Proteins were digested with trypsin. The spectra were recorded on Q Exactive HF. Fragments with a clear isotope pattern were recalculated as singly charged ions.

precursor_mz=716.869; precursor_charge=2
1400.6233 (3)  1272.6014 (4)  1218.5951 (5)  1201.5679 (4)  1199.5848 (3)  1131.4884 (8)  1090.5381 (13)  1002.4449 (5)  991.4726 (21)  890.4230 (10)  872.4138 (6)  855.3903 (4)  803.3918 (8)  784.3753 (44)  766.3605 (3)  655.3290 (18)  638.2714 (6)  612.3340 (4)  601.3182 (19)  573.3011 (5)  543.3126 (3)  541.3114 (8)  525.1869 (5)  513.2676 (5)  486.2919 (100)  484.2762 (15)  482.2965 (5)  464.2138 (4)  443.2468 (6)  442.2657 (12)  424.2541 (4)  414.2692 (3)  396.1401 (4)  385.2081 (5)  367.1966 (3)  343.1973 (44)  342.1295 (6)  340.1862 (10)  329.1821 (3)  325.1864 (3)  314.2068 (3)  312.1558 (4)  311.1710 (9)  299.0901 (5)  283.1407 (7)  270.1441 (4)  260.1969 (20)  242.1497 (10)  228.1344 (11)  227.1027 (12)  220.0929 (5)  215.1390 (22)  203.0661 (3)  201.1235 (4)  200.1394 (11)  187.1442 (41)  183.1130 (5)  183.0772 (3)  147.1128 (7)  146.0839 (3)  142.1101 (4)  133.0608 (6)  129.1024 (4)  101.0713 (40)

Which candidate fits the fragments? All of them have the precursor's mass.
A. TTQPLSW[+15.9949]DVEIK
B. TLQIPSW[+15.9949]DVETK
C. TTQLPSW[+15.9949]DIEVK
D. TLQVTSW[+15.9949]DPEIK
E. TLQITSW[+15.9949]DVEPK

D
Series b and y, matched ions: 2 for A, 5 for B, 1 for C, 13 for D and 5 for E.

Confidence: 90%
Fragment annotation: 147.1128 [y1], 260.1969 [y2], 486.2919 [y4], 601.3182 [y5], 803.3918 [y6], 890.4230 [y7], 991.4726 [y8], 1090.5381 [y9], 1218.5951 [y10], 215.1390 [b2], 343.1973 [b3], 442.2657 [b4], 543.3126 [b5], 129.1024 [y1-H2O], 872.4138 [y7-H2O], 1201.5679 [y10-NH3], 325.1864 [b3-H2O], 424.2541 [b4-H2O], 612.3340 [b6-H2O], 187.1442 [a2], 414.2692 [a4], 183.1130 [VT-H2O internal], 200.1394 [QV-CO internal], 201.1235 [VT internal], 227.1027 [PE internal], 228.1344 [QV internal], 242.1497 [LQ internal], 311.1710 [QVT-H2O internal], 329.1821 [QVT internal], 340.1862 [PEI internal], 342.1295 [DPE internal], 101.0713 [imm Q]